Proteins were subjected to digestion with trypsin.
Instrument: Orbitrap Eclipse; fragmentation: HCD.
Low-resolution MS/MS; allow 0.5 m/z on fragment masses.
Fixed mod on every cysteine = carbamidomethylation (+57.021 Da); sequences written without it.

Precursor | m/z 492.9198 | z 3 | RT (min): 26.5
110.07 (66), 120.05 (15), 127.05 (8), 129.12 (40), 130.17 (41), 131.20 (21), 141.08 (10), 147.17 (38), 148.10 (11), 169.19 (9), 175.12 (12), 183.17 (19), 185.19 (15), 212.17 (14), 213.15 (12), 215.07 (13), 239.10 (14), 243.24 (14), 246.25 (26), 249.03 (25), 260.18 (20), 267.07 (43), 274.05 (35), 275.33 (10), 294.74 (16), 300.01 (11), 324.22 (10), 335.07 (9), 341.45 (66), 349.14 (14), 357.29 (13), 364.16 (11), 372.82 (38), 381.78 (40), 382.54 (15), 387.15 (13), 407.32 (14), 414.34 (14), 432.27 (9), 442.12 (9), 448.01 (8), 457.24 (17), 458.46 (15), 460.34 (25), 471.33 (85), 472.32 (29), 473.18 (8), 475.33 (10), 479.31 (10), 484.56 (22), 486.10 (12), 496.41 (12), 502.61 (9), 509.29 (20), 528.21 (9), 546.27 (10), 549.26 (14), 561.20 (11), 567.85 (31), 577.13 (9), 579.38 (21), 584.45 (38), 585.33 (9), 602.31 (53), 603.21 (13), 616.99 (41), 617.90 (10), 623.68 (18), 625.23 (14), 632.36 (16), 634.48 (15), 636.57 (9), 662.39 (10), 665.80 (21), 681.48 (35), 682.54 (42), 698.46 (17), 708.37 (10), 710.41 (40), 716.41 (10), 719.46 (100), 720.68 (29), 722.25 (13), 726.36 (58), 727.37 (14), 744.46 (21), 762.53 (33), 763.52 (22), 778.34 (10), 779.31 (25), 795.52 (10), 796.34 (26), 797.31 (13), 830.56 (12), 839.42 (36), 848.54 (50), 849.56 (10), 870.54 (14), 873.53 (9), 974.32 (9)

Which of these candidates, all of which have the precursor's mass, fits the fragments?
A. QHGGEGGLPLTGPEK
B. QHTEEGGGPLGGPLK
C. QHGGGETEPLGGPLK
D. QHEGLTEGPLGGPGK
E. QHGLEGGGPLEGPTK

B. Matched b and y ions by option: 7 for A, 17 for B, 13 for C, 9 for D and 3 for E.

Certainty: 98%
Peak assignments: imm H (110.07), y1-H2O (129.12), y1 (147.17), y2-NH3 (243.24), y2 (260.18), y7^2+ (341.45), y3 (357.29), y4 (414.34), y5 (471.33), y5 isotope (472.32), y6 (584.45), y6 isotope (585.33), b5 (625.23), y7 (681.48), y9 (795.52), b8 (796.34), b8 isotope (797.31)